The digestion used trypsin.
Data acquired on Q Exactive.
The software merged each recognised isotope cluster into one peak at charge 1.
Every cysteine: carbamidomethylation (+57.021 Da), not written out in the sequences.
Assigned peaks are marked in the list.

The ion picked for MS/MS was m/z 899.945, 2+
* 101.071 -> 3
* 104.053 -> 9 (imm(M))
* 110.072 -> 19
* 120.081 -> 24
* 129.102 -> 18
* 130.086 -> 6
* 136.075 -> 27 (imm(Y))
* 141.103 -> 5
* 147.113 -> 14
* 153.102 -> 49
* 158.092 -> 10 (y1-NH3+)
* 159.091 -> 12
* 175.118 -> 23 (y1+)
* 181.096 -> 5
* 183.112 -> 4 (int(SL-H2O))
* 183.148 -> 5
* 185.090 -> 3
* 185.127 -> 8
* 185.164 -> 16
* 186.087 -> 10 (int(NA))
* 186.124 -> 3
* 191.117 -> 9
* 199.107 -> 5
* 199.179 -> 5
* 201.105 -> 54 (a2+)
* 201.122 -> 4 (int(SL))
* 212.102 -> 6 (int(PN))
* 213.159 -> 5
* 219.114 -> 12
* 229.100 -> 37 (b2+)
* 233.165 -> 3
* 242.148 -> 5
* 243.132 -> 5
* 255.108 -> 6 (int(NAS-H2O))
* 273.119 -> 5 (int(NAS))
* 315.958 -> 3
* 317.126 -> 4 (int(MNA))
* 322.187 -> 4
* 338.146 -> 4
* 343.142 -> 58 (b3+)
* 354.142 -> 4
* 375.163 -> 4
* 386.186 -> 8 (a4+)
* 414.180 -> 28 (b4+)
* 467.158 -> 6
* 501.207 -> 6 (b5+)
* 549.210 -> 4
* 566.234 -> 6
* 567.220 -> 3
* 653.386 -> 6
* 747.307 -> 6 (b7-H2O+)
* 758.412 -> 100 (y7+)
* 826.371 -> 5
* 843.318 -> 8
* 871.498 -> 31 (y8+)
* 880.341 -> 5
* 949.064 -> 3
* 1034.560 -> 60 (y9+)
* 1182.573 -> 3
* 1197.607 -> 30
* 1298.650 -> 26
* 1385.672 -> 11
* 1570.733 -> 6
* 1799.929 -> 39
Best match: PMNASTYYLPNATSLR 99%
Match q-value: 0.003; Stretches of unproven order: P1-M2, T6-Y7, P10-L15